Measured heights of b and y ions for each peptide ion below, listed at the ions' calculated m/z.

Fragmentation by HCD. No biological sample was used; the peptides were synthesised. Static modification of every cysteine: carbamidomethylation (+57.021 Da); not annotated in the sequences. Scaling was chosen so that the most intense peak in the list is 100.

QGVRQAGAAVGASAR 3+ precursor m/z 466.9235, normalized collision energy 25
(175.119,1) y1
(186.087,1) b2
(231.127,1) y5++
(246.156,1) y2
(280.661,8) y6++
(285.156,1) b3
(285.161,1) b5++
(316.180,1) y7++
(320.680,1) b6++
(333.188,5) y3
(349.191,3) b7++
(351.698,1) y8++
(384.709,20) b8++
(404.225,13) y4
(420.228,20) b9++
(461.247,100) y5
(498.273,2) b11++
(557.807,2) y12++
(560.315,23) y6
(631.352,8) y7
(635.852,4) y14++
(640.353,2) b6
(697.374,6) b7
(702.389,1) y8
(759.411,1) y9
(768.411,16) b8
(839.448,32) b9
(938.517,1) b10

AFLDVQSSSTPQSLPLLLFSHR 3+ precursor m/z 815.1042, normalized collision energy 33
(175.119,8) y1
(219.113,47) b2
(312.178,4) y2
(332.197,9) b3
(399.210,13) y3
(447.224,26) b4
(491.795,13) y8++
(546.278,29) y4
(546.292,29) b5
(659.362,22) y5
(674.351,5) b6
(704.409,29) y12++
(754.933,4) y13++
(761.383,3) b7
(772.446,14) y6
(798.449,1) y14++
(841.965,3) y15++
(848.415,1) b8
(949.510,5) y17++
(982.583,100) y8
(999.044,3) y18++
(1036.495,2) b10
(1056.558,3) y19++
(1095.667,8) y9
(1113.100,1) y20++
(1182.699,13) y10
(1310.758,3) y11
(1407.811,29) y12
(1508.858,3) y13
(1595.890,1) y14
(1682.922,1) y15
(1769.954,1) y16

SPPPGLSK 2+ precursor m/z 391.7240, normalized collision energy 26
(147.113,2) y1
(185.092,22) b2
(234.145,2) y2
(251.155,1) y5++
(282.145,2) b3
(299.682,14) y6++
(347.229,1) y3
(348.208,20) y7++
(404.250,2) y4
(501.303,18) y5
(549.303,1) b6
(598.356,100) y6
(695.409,2) y7

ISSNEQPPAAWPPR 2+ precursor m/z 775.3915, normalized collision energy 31
(175.119,7) y1
(201.123,5) b2
(272.172,2) y2
(369.224,35) y3
(402.198,2) b4
(446.245,16) y8++
(531.241,5) b5
(555.304,6) y4
(626.341,3) y5
(659.299,2) b6
(697.378,2) y6
(794.431,12) y7
(891.484,100) y8
(995.479,1) b10
(1019.542,10) y9
(1148.585,4) y10
(1349.660,2) y12